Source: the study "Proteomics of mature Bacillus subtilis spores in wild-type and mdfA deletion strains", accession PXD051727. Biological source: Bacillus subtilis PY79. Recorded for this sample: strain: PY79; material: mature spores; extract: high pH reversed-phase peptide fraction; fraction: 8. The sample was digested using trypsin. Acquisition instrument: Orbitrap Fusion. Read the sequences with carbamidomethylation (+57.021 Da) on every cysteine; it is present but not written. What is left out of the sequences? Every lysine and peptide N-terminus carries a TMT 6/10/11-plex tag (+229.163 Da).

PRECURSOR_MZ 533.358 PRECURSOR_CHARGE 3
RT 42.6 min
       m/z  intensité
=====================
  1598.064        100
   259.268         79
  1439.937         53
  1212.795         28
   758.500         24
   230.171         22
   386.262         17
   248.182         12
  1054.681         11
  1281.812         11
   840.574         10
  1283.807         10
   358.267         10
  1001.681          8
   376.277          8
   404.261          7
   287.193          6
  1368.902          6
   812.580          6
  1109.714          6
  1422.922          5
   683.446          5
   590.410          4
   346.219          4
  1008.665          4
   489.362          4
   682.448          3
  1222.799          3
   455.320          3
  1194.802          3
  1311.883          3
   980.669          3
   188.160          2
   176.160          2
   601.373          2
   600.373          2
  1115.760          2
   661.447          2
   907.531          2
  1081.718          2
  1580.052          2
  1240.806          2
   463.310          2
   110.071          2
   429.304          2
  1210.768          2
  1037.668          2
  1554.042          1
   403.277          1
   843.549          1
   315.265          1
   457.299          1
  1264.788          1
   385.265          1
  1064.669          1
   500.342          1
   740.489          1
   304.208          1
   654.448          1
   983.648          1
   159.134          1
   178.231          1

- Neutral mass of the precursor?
  1597.052 Da, found by subtracting 1.00728 from the m/z and multiplying the difference by 3.

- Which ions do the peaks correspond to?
  376.277 -> y1 +K, 489.362 -> y2 +I, 590.410 -> y3 +T, 661.447 -> y4 +A, 758.500 -> y5 +P, 1115.760 -> y6 +K, 1311.883 -> y8 +VP, 287.193 -> b1 +G, 386.262 -> b2 +V, 840.574 -> b4 +PK, 1008.665 -> b6 +PA, 1109.714 -> b7 +T, 1222.799 -> b8 +I, 740.489 -> y5-18, 1194.802 -> y7-18, 358.267 -> a2, 455.320 -> a3, 812.580 -> a4, 980.669 -> a6, 1081.718 -> a7, 1598.064 -> parent, 230.171 -> cleaved tag

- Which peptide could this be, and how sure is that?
  GVPKPATIK, confident

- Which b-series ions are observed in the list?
  b1, b2, b4, b6, b7 and b8.